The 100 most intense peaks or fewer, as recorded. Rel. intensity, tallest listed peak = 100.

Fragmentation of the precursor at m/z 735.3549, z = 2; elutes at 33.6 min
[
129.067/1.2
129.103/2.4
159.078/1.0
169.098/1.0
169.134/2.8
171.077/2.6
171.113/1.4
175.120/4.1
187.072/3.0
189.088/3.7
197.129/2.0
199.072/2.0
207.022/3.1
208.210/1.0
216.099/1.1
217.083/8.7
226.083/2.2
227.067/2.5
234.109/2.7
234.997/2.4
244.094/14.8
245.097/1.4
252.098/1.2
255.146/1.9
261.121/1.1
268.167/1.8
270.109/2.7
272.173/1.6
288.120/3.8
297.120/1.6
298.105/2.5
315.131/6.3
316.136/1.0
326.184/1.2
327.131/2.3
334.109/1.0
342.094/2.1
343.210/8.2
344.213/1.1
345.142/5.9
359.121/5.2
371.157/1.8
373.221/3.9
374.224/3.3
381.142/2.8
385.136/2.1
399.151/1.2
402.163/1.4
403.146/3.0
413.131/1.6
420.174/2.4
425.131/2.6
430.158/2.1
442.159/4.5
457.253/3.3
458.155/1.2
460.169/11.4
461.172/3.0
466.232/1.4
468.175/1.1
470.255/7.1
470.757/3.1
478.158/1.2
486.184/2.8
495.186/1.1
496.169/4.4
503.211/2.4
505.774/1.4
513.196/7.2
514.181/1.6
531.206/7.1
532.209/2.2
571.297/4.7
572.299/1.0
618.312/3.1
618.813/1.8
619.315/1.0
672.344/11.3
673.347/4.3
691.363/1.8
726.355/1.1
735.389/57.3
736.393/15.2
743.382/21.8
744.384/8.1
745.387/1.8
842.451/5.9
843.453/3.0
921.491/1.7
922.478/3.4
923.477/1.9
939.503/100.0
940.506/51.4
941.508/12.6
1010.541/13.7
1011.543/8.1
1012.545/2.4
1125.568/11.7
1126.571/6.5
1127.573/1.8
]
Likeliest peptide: TDQDAPVATNNPAR (prob. 98%)
Mods: none
Formula: C59H96N20O24
Theoretical neutral mass: 1468.6906 Da
Mass error: +3.1 ppm
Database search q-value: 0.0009
Protein match: Sialic acid-binding Ig-like lectin 9 (SIGLEC9, Q9Y336)
Protein positions: 68-81
Organism: Homo sapiens
Neutral mass: 1468.695 Da
Termini: one end was not made by the enzyme
Peak labels:
159.078 DA-CO internal
169.098 AP internal
169.134 PV-CO internal
171.113 VA internal
175.120 y1+
187.072 DA internal
189.088 a2+
197.129 PV internal
199.072 b2-H2O+
216.099 TN internal
217.083 b2+
244.094 DQ internal
245.097 DQ internal iso1
268.167 APV internal
315.131 QDA internal
316.136 QDA internal iso1
326.184 y3-NH3+
327.131 b3-H2O+
343.210 y3+
344.213 y3+ iso1
345.142 b3+
359.121 DQD internal
430.158 DQDA internal
442.159 b4-H2O+
457.253 y4+
460.169 b4+
461.172 b4+ iso1
470.255 y9++
470.757 y9++ iso1
503.211 a5+
505.774 y10++
513.196 b5-H2O+
514.181 b5-NH3+
531.206 b5+
532.209 b5+ iso1
571.297 y5+
572.299 y5+ iso1
618.312 y12-H2O++
618.813 y12-H2O++ iso1
619.315 y12-H2O++ iso2
672.344 y6+
673.347 y6+ iso1
726.355 prec-H2O++
743.382 y7+
744.384 y7+ iso1
745.387 y7+ iso2
842.451 y8+
843.453 y8+ iso1
921.491 y9-H2O+
922.478 y9-NH3+
923.477 y9-NH3+ iso1
939.503 y9+
940.506 y9+ iso1
941.508 y9+ iso2
1010.541 y10+
1011.543 y10+ iso1
1012.545 y10+ iso2
1125.568 y11+
1126.571 y11+ iso1
1127.573 y11+ iso2

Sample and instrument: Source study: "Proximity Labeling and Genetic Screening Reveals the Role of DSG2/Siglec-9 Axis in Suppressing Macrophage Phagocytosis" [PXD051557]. The sample under study is from Homo sapiens. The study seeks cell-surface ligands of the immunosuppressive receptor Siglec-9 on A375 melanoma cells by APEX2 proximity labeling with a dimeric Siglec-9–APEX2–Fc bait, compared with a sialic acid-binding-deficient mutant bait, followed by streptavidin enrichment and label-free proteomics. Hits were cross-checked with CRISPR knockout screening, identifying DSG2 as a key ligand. The protein sample was treated with trypsin for digestion. Fragmentation: HCD; instrument: Q Exactive.